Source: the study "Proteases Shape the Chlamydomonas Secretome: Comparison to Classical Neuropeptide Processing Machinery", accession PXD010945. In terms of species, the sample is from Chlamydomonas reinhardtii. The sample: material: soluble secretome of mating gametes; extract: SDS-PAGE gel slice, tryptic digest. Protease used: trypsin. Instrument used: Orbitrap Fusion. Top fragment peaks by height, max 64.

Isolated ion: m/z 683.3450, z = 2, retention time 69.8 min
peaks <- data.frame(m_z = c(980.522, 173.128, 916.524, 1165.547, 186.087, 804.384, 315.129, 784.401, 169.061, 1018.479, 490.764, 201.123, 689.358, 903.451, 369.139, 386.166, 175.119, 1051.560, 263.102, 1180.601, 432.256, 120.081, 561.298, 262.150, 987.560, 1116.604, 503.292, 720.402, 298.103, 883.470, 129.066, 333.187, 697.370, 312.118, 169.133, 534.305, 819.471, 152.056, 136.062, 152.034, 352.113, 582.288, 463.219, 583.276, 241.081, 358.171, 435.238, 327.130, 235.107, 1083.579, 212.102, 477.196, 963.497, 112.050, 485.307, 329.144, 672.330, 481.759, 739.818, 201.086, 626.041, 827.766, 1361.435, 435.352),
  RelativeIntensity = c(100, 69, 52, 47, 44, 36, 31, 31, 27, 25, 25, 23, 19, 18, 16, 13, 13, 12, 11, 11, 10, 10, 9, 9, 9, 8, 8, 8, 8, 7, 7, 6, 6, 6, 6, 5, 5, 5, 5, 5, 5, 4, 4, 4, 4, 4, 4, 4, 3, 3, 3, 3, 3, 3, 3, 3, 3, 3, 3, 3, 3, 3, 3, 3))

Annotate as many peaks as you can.
175.119 → y1 +R
435.238 → y3 +M[Oxidation]I
534.305 → y4 +V
697.370 → y5 +Y
784.401 → y6 +S
883.470 → y7 +V
980.522 → y8 +P
490.764 → y8 2+
1051.560 → y9 +A
1180.601 → y10 +E
186.087 → b2 +GQ
315.129 → b3 +E
386.166 → b4 +A
582.288 → b6 +PV
720.402 → y6-CH4SO
819.471 → y7-CH4SO
916.524 → y8-CH4SO
963.497 → y8-NH3
481.759 → y8-H2O 2+
987.560 → y9-CH4SO
1116.604 → y10-CH4SO
169.061 → b2-NH3
298.103 → b3-NH3
369.139 → b4-NH3
358.171 → a4
201.086 → int(EA)
329.144 → int(QEA)

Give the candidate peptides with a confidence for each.
GQEAPVSYVM[Oxidation]IR
Posterior probability: 0.99

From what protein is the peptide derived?
Peptidase M16C associated domain-containing protein (CHLRE_01g020918v5, A0A2K3E651), residues 718 to 729.